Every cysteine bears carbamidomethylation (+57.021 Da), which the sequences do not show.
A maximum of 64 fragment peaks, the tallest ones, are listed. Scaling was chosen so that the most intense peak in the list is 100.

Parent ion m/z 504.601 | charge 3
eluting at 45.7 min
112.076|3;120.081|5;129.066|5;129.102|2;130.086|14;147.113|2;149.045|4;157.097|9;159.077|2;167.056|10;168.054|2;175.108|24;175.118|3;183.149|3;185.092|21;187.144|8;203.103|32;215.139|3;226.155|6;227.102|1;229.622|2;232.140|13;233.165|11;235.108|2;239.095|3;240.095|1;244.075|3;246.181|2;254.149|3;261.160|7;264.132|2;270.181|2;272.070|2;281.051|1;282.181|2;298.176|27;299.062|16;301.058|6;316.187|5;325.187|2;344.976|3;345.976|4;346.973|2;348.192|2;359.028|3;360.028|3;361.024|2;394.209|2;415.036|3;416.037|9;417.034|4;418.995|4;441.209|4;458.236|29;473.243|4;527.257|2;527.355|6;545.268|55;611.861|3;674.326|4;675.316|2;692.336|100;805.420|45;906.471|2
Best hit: ECPLNEK[GG]PAIVK
Confidence: high, 90%
Mods: a diglycine remnant of ubiquitin on K7; Residues whose order the peaks leave open: E1-C2, P3-K7, P8-I10
Annotated peaks: {"y1-17": 130.086, "y5": 527.355, "y10(2+)": 611.861, "y2": 246.181, "y1-18": 129.102, "b2-18": 272.070, "y1": 147.113}

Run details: This sample is of Phaffia rhodozyma origin. Sample conditions: strain: CBS 6938; genotype: wild type; material: cells; time: 12 h culture; extract: K-ε-GG ubiquitin remnant peptide enrichment. The proteins had been digested by trypsin. Mass spectrometer Q Exactive HF-X, fragmentation HCD.